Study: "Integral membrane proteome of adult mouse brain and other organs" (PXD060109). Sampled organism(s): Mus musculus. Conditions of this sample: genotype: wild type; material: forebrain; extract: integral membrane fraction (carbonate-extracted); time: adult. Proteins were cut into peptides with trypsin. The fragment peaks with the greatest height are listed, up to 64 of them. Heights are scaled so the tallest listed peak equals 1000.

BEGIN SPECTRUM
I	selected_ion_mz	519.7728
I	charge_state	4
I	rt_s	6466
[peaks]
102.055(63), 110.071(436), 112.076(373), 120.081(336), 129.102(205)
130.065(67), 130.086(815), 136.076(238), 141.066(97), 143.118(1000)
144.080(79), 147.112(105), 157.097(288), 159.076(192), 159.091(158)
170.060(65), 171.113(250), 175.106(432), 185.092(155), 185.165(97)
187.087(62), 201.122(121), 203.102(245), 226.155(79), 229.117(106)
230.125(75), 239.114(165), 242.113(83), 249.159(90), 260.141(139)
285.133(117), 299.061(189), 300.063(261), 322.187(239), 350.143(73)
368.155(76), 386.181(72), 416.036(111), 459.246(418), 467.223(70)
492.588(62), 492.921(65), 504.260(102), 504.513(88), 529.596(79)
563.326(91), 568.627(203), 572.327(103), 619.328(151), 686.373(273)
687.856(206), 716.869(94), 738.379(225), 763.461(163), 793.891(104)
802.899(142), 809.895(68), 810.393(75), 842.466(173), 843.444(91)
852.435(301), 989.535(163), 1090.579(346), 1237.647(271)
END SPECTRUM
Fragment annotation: y2 +FR 322.187; y3 +H 459.246; y3(2+) 230.125; y4 +L 572.327; y5 +N 686.373; y6 +K(+27.99) 842.466; y7 +F 989.535; y8 +T 1090.579; y9 +F 1237.647; y9(2+) 619.328; y10(2+) +H 687.856; y11(2+) +T 738.379; y11(3+) 492.588; y12(2+) +E 802.899; y13(2+) +V 852.435; y13(3+) 568.627; b2 +TT 203.102; y12-H2O(2+) 793.891; b2-H2O 185.092; b3-H2O 242.113; a2 175.106; TG-H2O internal 141.066; GI-CO internal 143.118; TG internal 159.076; GI internal 171.113; VE-CO internal 201.122; VE internal 229.117; TH internal 239.114; HF internal 285.133; ETH-H2O internal 350.143; ETH internal 368.155; THF internal 386.181; VETH internal 467.223; imm. E 102.055; imm. H 110.071; imm. F 120.081; y11(3+) isotope 492.921
Possible identities:
#1 TTGIVETHFTFK(+27.99)NLHFR (good, 90%)
Formula: C96H142N26O26
Calculated mass: 2075.0589 Da
Precursor error: +1.6 ppm
Explained intensity: 64%
Taxon: Mus musculus